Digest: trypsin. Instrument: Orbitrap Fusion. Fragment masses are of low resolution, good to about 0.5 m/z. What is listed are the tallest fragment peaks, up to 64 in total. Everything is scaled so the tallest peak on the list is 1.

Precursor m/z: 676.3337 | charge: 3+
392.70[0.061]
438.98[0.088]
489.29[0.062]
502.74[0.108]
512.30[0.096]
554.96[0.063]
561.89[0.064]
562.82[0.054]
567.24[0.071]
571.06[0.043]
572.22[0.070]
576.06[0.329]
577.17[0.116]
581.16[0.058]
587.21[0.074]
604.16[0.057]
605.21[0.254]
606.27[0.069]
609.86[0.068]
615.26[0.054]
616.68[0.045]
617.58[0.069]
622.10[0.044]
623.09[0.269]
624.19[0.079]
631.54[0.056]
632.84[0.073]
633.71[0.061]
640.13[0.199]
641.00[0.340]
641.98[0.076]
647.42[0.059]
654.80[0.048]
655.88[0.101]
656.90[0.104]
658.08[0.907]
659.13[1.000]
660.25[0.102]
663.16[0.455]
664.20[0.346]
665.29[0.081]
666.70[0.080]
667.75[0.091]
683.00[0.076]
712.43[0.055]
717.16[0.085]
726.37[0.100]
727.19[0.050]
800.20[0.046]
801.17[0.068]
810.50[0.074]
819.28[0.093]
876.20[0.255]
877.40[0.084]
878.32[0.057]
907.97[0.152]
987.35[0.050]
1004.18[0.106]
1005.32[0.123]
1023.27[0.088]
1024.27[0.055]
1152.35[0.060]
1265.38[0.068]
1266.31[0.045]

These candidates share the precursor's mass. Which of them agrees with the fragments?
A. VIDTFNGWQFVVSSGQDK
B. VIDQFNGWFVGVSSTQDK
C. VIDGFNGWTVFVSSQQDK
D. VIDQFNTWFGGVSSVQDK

D fits best. Matched b and y ions by option: 6 for A, 5 for B, 3 for C and 15 for D.

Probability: 99%
Ions assigned: 663.16 = y6, 576.06 = y5, 876.20 = y9, 605.21 = y11^2+, 907.97 = y16^2+, 1005.32 = y10-H2O, 577.17 = y5 isotope, 502.74 = b8^2+, 1004.18 = b8, 655.88 = y12^2+, 726.37 = b13^2+, 512.30 = y10^2+, 819.28 = y8 or b15^2+, 1023.27 = y10, 438.98 = b4-NH3 or y9^2+, 717.16 = b6, 877.40 = y9 isotope, 1265.38 = b11, 1024.27 = y10 isotope, 987.35 = b8-NH3, 800.20 = b7-H2O, 1266.31 = b11 isotope